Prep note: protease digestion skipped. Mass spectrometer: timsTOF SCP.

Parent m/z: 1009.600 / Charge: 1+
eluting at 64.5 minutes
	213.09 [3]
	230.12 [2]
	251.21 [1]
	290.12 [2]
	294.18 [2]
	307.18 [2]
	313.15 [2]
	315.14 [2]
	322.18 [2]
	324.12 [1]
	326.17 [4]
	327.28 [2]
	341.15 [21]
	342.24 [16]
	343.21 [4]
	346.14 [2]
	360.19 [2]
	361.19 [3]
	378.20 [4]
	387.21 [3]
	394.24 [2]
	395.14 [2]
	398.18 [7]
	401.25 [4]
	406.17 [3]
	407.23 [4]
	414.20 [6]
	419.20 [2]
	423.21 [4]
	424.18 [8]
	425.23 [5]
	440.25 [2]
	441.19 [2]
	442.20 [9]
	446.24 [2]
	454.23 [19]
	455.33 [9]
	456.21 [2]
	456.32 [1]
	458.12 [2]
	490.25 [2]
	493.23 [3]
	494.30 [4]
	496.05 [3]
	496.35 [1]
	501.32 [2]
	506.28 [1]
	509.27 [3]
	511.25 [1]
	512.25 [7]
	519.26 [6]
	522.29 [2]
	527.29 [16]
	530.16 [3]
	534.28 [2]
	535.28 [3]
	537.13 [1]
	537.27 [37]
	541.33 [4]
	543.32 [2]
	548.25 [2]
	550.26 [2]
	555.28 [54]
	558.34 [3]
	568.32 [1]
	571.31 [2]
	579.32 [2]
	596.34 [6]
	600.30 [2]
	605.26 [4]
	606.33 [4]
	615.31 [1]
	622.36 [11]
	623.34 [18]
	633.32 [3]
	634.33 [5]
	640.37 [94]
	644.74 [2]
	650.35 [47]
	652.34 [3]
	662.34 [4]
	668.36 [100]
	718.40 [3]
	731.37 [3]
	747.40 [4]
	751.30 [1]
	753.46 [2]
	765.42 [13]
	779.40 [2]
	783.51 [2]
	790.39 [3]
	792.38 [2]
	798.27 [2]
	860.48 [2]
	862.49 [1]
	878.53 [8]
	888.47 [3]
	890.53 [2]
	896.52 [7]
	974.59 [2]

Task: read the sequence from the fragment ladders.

Since the precursor at m/z 1009.600 has charge 1+, its neutral mass is 1008.593 Da.

Reading from the C-terminal end, the y series starts at water plus a proton (19.018):
y ion 342.24: +323.22 = a gap of unknown composition
y ion 455.33: +113.09 = L/I
y ion 896.52: +441.19 = a gap of unknown composition
From the last y ion to the intact peptide (MH+): 113.08 = L/I

We read the b series from the N-terminus, starting from a proton (1.007):
b ion 326.17: +325.16 = a gap of unknown composition
b ion 454.23: +128.06 = Q
b ion 555.28: +101.05 = T
b ion 668.36: +113.08 = L/I
b ion 765.42: +97.06 = P
From the final b ion to the whole peptide (MH+ minus water): 226.17 = perhaps L/I + L/I

From b 326.17, y 896.52 and the neutral mass: 212.08 = a mass that would fit D + P

These steps get as far as L(212.08 Da)QTLP(226.17 Da), leaving the gaps open. L = Leu or Ile.

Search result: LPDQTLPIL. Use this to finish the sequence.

The gap of 212.08 is PD, calculated 212.080.
The gap of 226.17 is IL, calculated 226.168.
Its calculated mass is 1008.586 Da, and the precursor gives 1008.593.

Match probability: 0.99
Peak labels: 342.24 (y3); 455.33 (y4); 896.52 (y8); 326.17 (b3); 454.23 (b4); 555.28 (b5); 668.36 (b6); 765.42 (b7); 537.27 (b5-H2O); 650.35 (b6-H2O); 747.40 (b7-H2O); 860.48 (b8-H2O); 527.29 (a5); 640.37 (a6); 213.09 (int PD); 230.12 (int QT); 341.15 (int PDQ); 440.25 (int QTLP); 442.20 (int PDQT); 652.34 (int PDQTLP)